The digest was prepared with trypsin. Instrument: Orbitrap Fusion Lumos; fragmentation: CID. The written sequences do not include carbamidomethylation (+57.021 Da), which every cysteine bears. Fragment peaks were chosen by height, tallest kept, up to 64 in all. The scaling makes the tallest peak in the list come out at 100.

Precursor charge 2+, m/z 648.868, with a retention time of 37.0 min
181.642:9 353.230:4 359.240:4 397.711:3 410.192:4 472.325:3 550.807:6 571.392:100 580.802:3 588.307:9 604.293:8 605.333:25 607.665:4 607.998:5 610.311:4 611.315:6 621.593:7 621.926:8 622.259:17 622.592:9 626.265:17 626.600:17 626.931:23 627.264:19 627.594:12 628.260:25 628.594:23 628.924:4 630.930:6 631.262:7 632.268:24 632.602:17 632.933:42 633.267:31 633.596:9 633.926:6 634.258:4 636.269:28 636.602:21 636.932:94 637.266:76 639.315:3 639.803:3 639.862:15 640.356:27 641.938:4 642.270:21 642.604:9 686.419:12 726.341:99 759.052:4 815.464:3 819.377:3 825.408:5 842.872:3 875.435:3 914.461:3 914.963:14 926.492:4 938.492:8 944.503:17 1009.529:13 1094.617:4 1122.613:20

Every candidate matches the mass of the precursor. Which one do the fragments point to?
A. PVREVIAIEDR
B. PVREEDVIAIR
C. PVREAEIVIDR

PVREEDVIAIR (B). Matched fragment ions of the b and y series: 5 for A, 14 for B and 5 for C.

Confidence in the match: very high
Annotation: 359.24 y3 | 472.33 y4 | 571.39 y5 | 686.42 y6 | 815.46 y7 | 944.50 y8 | 550.81 y9++ | 353.23 b3 | 611.32 b5 | 726.34 b6 | 825.41 b7 | 938.49 b8 | 1009.53 b9 | 1122.61 b10 | 926.49 y8-H2O | 1094.62 a10 | 639.86 p-H2O++ | 640.36 p-NH3++